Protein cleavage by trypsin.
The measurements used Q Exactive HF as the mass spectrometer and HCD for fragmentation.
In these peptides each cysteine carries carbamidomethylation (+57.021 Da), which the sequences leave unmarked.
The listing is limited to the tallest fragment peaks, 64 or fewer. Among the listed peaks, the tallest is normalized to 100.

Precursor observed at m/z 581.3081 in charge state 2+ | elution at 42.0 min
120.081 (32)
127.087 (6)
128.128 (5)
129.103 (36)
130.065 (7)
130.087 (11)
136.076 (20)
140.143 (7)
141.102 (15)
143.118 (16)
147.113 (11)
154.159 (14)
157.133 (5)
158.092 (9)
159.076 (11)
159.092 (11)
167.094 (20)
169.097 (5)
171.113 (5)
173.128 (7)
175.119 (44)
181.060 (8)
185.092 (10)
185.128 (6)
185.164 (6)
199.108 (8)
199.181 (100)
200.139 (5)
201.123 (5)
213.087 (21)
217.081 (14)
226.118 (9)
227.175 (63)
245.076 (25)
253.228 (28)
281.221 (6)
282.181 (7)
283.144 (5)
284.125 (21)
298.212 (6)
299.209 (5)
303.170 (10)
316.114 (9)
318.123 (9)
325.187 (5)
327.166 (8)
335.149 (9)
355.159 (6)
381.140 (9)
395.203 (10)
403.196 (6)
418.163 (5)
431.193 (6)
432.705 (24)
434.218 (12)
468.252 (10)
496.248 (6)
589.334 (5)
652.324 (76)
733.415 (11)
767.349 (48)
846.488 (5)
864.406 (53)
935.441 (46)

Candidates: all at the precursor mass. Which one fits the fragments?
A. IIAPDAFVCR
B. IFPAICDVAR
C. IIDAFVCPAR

IIAPDAFVCR, listed as A.

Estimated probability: 99%
Peak annotations: 175.12 -> y1 +R, 335.15 -> y2 +C, 434.22 -> y3 +V, 652.32 -> y5 +AF, 767.35 -> y6 +D, 864.41 -> y7 +P, 432.71 -> y7^2+, 935.44 -> y8 +A, 227.18 -> b2 +II, 298.21 -> b3 +A, 158.09 -> y1-NH3, 318.12 -> y2-NH3, 199.18 -> a2, 141.10 -> AP-CO internal, 157.13 -> IA-CO internal, 169.10 -> AP internal, 185.09 -> PD-CO internal, 185.13 -> IA internal, 213.09 -> PD internal, 282.18 -> IAP internal, 284.13 -> APD internal, 355.16 -> APDA internal, 431.19 -> PDAF internal, 120.08 -> imm F